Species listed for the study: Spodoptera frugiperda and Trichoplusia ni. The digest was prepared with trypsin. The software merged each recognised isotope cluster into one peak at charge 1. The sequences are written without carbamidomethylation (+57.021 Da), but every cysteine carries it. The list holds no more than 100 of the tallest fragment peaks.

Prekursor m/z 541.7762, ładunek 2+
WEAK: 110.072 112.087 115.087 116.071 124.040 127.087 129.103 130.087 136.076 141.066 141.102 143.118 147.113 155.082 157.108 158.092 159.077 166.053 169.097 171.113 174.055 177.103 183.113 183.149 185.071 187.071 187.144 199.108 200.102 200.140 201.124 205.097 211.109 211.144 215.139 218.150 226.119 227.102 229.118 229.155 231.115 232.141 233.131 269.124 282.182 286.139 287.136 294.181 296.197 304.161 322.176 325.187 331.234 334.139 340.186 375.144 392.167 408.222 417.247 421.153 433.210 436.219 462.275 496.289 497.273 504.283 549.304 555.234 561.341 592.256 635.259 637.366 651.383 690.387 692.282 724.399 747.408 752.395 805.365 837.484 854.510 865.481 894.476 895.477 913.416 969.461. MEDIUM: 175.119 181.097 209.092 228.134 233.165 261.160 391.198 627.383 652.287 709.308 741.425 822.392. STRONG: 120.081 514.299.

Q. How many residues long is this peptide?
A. Residues: 9.

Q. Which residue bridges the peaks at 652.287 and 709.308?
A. The spacing of 57.021 matches glycine (G), whose residue mass is 57.021.

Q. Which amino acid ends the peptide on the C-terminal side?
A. Arginine (R).

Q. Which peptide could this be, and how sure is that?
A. IFLGPYCGR (confidence 0.99)

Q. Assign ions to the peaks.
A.
112.09  Imm-R-NH3
120.08  Imm-F
136.08  Imm-Y
157.11  y1-H2O
158.09  y1-NH3
175.12  y1
232.14  y2
233.17  a2
261.16  b2
375.14  y3-NH3
392.17  y3
421.15  internal PYC
555.23  y4
635.26  y5-NH3
652.29  y5
692.28  y6-NH3
709.31  y6
805.37  y7-NH3
822.39  y7
969.46  y8

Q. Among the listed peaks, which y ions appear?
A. y1, y2, y3, y4, y5, y6, y7 and y8.